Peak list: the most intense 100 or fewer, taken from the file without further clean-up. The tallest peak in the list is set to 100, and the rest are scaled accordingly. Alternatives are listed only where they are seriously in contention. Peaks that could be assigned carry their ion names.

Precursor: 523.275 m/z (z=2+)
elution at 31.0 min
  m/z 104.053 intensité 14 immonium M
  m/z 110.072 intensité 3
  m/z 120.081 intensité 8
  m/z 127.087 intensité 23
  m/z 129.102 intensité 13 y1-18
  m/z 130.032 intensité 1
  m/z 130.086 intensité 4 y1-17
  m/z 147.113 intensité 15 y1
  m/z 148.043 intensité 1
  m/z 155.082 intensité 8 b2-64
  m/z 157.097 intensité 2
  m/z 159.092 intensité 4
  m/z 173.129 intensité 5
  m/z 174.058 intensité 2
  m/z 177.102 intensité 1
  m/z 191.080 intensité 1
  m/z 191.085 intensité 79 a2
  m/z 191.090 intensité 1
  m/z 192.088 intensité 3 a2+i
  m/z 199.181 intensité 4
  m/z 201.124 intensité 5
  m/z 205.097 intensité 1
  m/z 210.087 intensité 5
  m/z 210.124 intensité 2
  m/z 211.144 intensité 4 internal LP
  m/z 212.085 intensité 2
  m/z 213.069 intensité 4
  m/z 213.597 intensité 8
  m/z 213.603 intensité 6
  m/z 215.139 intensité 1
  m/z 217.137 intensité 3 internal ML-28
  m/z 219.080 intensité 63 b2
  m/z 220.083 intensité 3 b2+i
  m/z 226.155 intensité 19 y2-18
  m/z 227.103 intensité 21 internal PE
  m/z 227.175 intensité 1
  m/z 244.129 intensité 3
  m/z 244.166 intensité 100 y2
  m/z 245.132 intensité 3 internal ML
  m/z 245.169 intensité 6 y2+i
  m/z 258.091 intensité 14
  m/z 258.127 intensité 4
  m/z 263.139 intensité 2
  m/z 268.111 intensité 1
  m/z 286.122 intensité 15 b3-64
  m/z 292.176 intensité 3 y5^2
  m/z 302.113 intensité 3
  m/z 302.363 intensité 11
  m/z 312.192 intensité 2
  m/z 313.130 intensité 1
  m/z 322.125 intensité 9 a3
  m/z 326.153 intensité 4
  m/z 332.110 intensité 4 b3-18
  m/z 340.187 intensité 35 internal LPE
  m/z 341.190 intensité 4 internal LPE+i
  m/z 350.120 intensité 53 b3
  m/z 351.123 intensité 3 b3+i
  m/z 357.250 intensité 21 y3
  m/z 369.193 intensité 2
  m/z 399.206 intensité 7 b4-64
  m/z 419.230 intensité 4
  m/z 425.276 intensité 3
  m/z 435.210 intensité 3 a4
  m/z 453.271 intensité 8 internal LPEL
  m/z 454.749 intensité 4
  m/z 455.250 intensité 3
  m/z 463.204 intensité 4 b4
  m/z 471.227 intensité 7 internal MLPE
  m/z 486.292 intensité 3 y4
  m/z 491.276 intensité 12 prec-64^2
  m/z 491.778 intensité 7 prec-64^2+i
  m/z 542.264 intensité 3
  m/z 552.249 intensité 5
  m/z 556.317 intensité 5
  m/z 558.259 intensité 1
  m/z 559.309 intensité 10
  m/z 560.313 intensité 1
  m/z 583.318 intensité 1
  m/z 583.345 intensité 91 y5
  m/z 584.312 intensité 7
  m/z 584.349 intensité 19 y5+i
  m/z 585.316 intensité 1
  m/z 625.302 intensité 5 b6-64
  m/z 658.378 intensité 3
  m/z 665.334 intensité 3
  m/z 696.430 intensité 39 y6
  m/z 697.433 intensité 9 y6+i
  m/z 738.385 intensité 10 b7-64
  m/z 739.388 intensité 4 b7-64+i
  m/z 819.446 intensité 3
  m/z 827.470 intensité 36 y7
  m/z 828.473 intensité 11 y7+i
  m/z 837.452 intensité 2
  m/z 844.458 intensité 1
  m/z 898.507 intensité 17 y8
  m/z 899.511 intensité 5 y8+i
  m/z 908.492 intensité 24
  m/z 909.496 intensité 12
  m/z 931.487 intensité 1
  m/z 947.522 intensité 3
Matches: {"M(ox)AMLPELPK": "99%"}
Formula: C46H80N10O13S2
Theoretical neutral mass: 1044.5348 Da
Intensity explained: 77%
Bonds covered: 8 of 8
Neutral mass: 1044.535 Da
Cleavage: one end was not made by the enzyme
Order not shown by the fragments: none

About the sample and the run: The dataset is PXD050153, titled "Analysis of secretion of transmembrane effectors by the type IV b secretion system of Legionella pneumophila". Sample species: Legionella pneumophila. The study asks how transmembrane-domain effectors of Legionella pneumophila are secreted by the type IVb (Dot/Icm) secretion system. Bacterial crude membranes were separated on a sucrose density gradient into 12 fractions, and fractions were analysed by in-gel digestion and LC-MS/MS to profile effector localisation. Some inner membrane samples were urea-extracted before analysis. Proteolytic enzyme: trypsin. Acquisition: HCD on Q Exactive.